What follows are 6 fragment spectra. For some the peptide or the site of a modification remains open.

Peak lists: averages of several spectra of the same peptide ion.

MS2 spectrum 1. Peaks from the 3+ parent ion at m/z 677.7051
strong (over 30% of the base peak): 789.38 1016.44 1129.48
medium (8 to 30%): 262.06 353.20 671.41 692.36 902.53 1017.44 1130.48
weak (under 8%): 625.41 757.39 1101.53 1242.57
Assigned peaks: y_2 = 262.06; y_6 = 692.36; y_7 = 789.38; y_8 = 902.53; b_7 = 671.41; b_10 = 1016.44; b_11 = 1129.48; b_12 = 1242.57; a_11 = 1101.53; b_10 iso1 = 1017.44; b_11 iso1 = 1130.48
Top candidate: KLGGTVDDTELIPGLIFDK (0.90)
Chemical formula: C92H151N21O30; Bonds covered: 6 of 18; Residues the ladder does not order: K1-D7, D8-E10, G14-F17, D18-K19

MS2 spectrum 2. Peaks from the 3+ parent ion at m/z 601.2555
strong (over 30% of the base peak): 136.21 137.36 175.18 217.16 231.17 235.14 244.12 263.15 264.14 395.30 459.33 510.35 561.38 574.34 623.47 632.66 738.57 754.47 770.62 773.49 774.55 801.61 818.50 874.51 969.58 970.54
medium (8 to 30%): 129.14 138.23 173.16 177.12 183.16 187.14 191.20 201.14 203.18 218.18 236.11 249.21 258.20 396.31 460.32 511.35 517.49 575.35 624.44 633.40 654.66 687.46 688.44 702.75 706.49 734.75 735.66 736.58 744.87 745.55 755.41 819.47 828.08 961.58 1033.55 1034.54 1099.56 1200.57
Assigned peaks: y_1 = 175.18; y_3 = 459.33; y_4 = 574.34; y_5 = 687.46; y_6 = 818.50; y_8 = 1034.54; y_10++ = 632.66; y_11++ = 706.49; y_12++ = 734.75; y_13++ = 770.62; y_14++ = 828.08; b_2 = 263.15; a_2 = 235.14
Top candidate: FDAGFTESQ[Deamidated]MLDHM[Oxidation]R (0.99)
Chemical formula: C76H112N20O27S2; Bonds covered: 11 of 14; Residues the ladder does not order: T6-E7, S8-Q9, H13-M14

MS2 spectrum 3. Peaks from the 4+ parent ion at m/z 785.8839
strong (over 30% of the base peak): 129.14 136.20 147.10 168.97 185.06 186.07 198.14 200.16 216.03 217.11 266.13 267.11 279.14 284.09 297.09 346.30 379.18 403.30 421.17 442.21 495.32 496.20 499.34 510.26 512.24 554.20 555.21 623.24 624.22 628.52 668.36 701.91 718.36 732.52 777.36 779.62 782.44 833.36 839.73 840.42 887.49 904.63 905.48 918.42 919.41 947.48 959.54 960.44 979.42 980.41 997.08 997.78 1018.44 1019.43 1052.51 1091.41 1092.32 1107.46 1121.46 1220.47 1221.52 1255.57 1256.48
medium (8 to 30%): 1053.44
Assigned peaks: y_1 = 147.10; y_2 = 284.09; y_3 = 421.17; y_8 = 980.41; y_10 = 1221.52; y_14++ = 840.42; y_17++ = 997.78; b_5 = 623.24; b_7 = 833.36; b_9 = 947.48; b_10 = 1018.44; y_2-H2O = 266.13; b_5 iso1 = 624.22
Top candidate: IMIHQPLGGAQGQ[Deamidated]ETDLEIQAN[Deamidated]EMLHHK (0.40); IMIHQPLGGAQ[Deamidated]GQETDLEIQAN[Deamidated]EMLHHK (0.15); IMIHQPLGGAQGQ[Deamidated]ETDLEIQ[Deamidated]ANEMLHHK (0.15); IMIHQ[Deamidated]PLGGAQGQETDLEIQAN[Deamidated]EMLHHK (0.05)

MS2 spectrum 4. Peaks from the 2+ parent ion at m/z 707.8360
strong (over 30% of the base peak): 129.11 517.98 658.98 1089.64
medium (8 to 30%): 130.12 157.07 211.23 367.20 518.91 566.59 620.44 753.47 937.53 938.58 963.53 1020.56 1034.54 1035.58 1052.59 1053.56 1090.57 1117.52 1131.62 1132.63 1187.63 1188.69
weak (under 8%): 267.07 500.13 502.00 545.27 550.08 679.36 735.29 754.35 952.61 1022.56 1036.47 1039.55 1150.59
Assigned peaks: y_7 = 753.47; y_9 = 963.53; y_10 = 1020.56; y_11 = 1187.63; y_1-H2O = 129.11; y_6-H2O = 620.44; y_7-H2O = 735.29; y_10-H2O++ = 502.00; y_11-H3PO4 = 1089.64; y_11-H3PO4++ = 545.27; y_12-H3PO4 = 1188.69; b_2-NH3 = 211.23; b_7-H3PO4 = 679.36; b_10-H3PO4 = 952.61; b_11-H3PO4 = 1039.55; a_3 = 367.20; a_10 = 1022.56; precursor-H3PO4++ = 658.98; y_7 iso1 = 754.35; y_11-H3PO4 iso1 = 1090.57
Top candidate: KVS[Phospho]GPLDSSVSMK (0.90)
Chemical formula: C56H100N15O23PS; Bonds covered: 4 of 12; Residues the ladder does not order: K1-V2, P5-L6, D7-K13

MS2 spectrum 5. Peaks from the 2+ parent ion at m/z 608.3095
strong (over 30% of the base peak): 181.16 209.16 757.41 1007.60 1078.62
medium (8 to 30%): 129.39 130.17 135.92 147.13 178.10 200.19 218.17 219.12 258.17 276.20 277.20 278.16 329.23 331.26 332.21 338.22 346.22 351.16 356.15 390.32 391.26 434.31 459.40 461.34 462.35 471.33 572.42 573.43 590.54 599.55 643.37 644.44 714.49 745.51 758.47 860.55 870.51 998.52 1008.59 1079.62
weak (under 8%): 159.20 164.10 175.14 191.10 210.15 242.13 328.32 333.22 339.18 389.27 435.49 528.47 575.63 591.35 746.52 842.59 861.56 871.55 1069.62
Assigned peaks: y_1 = 147.13; y_2 = 218.17; y_3 = 346.22; y_4 = 459.40; y_5 = 573.43; y_6 = 644.44; y_7 = 745.51; y_8 = 860.55; y_9 = 1007.60; y_10 = 1078.62; b_2 = 209.16; b_3 = 356.15; b_4 = 471.33; b_5 = 572.42; b_6 = 643.37; b_7 = 757.41; b_8 = 870.51; b_9 = 998.52; b_10 = 1069.62; y_2-H2O = 200.19; y_3-NH3 = 329.23; y_8-H2O = 842.59; b_2-H2O = 191.10; b_3-H2O = 338.22; a_2 = 181.16; precursor-H2O++ = 599.55; y_7 iso1 = 746.52; b_7 iso1 = 758.47; y_8 iso1 = 861.56; b_8 iso1 = 871.55; y_9 iso1 = 1008.59; y_10 iso1 = 1079.62
Top candidate: HAFDTANLQAK (0.99)
Chemical formula: C53H82N16O17; Bonds covered: 10 of 10; Residues the ladder does not order: none

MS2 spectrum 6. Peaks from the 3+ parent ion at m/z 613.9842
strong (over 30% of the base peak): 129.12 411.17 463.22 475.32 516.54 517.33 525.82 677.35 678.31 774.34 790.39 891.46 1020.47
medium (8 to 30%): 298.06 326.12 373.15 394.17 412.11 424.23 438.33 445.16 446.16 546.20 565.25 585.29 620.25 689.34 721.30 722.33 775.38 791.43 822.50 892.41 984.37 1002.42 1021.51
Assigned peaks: y_4 = 463.22; y_6 = 677.35; y_7 = 790.39; y_8 = 891.46; y_9 = 1020.47; b_4 = 424.23; b_6 = 721.30; b_7++ = 411.17; b_8++ = 475.32; b_9++ = 525.82; b_12++ = 689.34; y_1-H2O = 129.12; y_4-H2O = 445.16; y_5-H2O = 546.20; b_15+++ or y_15-H2O+++ = 565.25; y_6 iso1 = 678.31; b_6 iso1 = 722.33; y_7 iso1 = 791.43; y_8 iso1 = 892.41; y_9 iso1 = 1021.51
Top candidate: KSAHHC[Carbamidomethyl]VETLLTSQTK (0.90)
Chemical formula: C77H130N24O26S; Bonds covered: 7 of 15; Residues the ladder does not order: K1-H4, H5-C6, L11-T12, S13-K16

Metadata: organism=Zea mays. Fragmentation = HCD. Fragment tolerance: 0.5 m/z.